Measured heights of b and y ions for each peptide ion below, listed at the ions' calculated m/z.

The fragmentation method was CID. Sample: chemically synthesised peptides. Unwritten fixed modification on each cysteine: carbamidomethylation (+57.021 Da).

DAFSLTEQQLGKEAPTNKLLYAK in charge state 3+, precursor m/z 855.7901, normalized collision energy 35
334.14 (3) b3
368.24 (1) y6++
381.21 (5) y3
421.17 (5) b4
425.26 (1) y7++
494.30 (2) y4
524.31 (13) y9++
534.26 (4) b5
559.83 (22) y10++
607.38 (3) y5
624.35 (2) y11++
635.30 (5) b6
659.84 (3) b12++
688.40 (3) y12++
716.91 (9) y13++
724.36 (7) b13++
735.48 (5) y6
759.88 (5) b14++
764.35 (4) b7
773.45 (5) y14++
808.40 (2) b15++
837.48 (26) y15++
901.51 (27) y16++
950.57 (6) y8
966.03 (31) y17++
979.99 (2) b18++
1016.56 (100) y18++
1020.46 (8) b9
1036.54 (5) b19++
1047.62 (48) y9
1073.10 (46) y19++
1093.08 (7) b20++
1116.62 (83) y20++
1118.66 (11) y10
1133.55 (9) b10
1174.61 (5) b21++
1190.15 (19) y21++
1190.57 (19) b11
1210.13 (6) b22++
1225.67 (1) y22++
1247.70 (4) y11
1318.66 (1) b12
1375.79 (1) y12
1432.82 (1) y13
1447.71 (10) b13
1518.74 (7) b14
1545.90 (1) y14

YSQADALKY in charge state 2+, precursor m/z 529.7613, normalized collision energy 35
182.08 (49) y1
251.10 (34) b2
305.17 (1) y5++
310.18 (70) y2
340.68 (1) y6++
379.16 (12) b3
404.71 (29) y7++
423.26 (21) y3
439.22 (19) b8++
448.23 (9) y8++
450.20 (25) b4
494.30 (35) y4
565.23 (22) b5
609.32 (51) y5
636.26 (14) b6
680.36 (89) y6
749.35 (100) b7
808.42 (89) y7
877.44 (80) b8
895.45 (30) y8

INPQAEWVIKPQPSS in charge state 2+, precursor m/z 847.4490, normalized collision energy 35
290.13 (6) y3
325.19 (1) b3
418.19 (1) y4
428.25 (1) y8++
453.25 (1) b4
515.25 (17) y5
524.28 (2) b5
590.33 (1) b10++
621.33 (1) y11++
643.34 (49) y6
653.33 (7) b6
685.36 (1) y12++
733.89 (100) y13++
751.41 (6) b13++
756.43 (22) y7
794.93 (9) b14++
855.49 (8) y8
938.47 (27) b8
1041.57 (11) y9
1051.56 (46) b9
1170.62 (8) y10
1179.65 (17) b10
1241.65 (4) y11
1276.70 (1) b11
1369.71 (1) y12
1404.76 (13) b12
1466.76 (2) y13
1501.82 (1) b13

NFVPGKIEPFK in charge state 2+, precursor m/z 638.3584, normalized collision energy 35
262.12 (14) b2
294.18 (1) y2
317.18 (1) y5++
361.19 (33) b3
378.72 (1) b7++
391.23 (6) y3
409.74 (1) y7++
458.24 (10) b4
458.27 (10) y8++
491.77 (1) b9++
507.80 (17) y9++
515.26 (1) b5
520.28 (1) y4
581.34 (1) y10++
633.36 (1) y5
756.44 (1) b7
761.46 (1) y6
818.48 (2) y7
885.48 (4) b8
915.53 (100) y8
982.54 (1) b9
1014.60 (7) y9
1129.60 (1) b10
1161.67 (1) y10

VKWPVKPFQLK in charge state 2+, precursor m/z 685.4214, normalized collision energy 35
228.17 (10) b2
260.20 (2) y2
388.26 (1) y3
414.25 (39) b3
418.26 (1) b7++
430.27 (1) y7++
478.80 (6) y8++
511.30 (4) b4
535.32 (1) y4
571.84 (65) y9++
610.37 (3) b5
612.37 (6) b10++
632.38 (18) y5
635.89 (14) y10++
738.47 (4) b6
760.47 (6) y6
835.52 (1) b7
859.54 (6) y7
956.59 (100) y8
982.59 (1) b8
1110.65 (5) b9
1142.67 (35) y9
1223.73 (7) b10
1270.77 (1) y10

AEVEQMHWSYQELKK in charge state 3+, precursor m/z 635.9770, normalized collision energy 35
201.09 (6) b2
259.17 (1) y4++
275.21 (1) y2
300.16 (3) b3
323.20 (1) y5++
388.29 (1) y3
413.18 (1) b7++
429.20 (5) b4
448.25 (1) y7++
506.22 (1) b8++
517.33 (2) y4
541.29 (3) y8++
549.74 (16) b9++
557.26 (2) b5
609.82 (7) y9++
631.27 (1) b10++
645.39 (2) y5
675.34 (5) y10++
688.30 (4) b6
695.30 (2) b11++
739.37 (11) y11++
759.82 (3) b12++
803.89 (32) y12++
808.46 (3) y6
816.36 (3) b13++
825.36 (1) b7
853.42 (100) y13++
880.41 (2) b14++
895.49 (2) y7
917.94 (5) y14++
1011.44 (8) b8
1081.57 (1) y8
1098.47 (2) b9
1218.63 (1) y9
1349.67 (1) y10

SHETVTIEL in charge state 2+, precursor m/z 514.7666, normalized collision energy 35
225.10 (3) b2
228.10 (1) b4++
261.14 (22) y2
277.63 (1) b5++
328.16 (1) b6++
354.14 (1) b3
374.23 (6) y3
384.70 (11) b7++
449.22 (100) b8++
455.19 (2) b4
471.25 (1) y8++
475.28 (13) y4
554.26 (15) b5
574.34 (1) y5
655.30 (14) b6
675.39 (1) y6
768.39 (64) b7
804.43 (1) y7
897.43 (50) b8

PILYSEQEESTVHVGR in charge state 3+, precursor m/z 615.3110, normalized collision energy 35
175.12 (1) y1
211.14 (7) b2
232.14 (2) y2
234.64 (1) y4++
284.17 (1) y5++
324.23 (6) b3
331.21 (3) y3
334.70 (1) y6++
378.21 (2) y7++
442.73 (1) y8++
468.27 (9) y4
487.29 (3) b4
507.25 (1) y9++
567.34 (3) y5
571.28 (3) y10++
574.32 (1) b5
635.80 (3) y11++
668.38 (2) y6
679.32 (13) y12++
703.37 (1) b6
755.42 (4) y7
757.36 (3) b13++
760.85 (43) y13++
806.90 (2) b14++
817.39 (100) y14++
831.42 (1) b7
835.41 (1) b15++
873.94 (9) y15++
884.46 (2) y8
960.47 (1) b8
1013.50 (2) y9
1089.51 (1) b9
1141.56 (1) y10
1176.54 (1) b10
1270.60 (1) y11
1277.59 (1) b11
1357.63 (1) y12
1376.66 (1) b12
1520.70 (1) y13